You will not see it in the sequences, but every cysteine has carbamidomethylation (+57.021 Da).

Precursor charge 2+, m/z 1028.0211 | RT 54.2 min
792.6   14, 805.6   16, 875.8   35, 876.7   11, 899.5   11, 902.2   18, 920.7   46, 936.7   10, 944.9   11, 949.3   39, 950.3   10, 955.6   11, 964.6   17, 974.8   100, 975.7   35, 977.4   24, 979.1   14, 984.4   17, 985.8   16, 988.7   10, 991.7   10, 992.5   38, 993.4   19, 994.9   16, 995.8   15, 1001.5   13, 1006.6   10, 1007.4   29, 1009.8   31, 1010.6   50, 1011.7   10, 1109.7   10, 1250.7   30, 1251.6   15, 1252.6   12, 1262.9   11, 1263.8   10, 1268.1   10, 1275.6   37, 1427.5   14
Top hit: (-17.03)-QRPEGIKPVFDLGETEEK - low, 60%; alternatively something unlisted - low, 40%
Neutral mass: 2054.028 Da
Fragment annotation:
805.6 y7
920.7 y8
792.6 b7
988.7 b9
1250.7 b11
1251.6 b11 M+1

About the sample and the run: Sample species: Mus musculus. Experimental condition: run type: fraction series; material: brain; extract: whole proteome, in-gel tryptic digest; fraction: 3. The digesting enzyme was trypsin. How were the spectra acquired? On LTQ Orbitrap, using CID. Expect fragment mass errors of up to 0.5 m/z.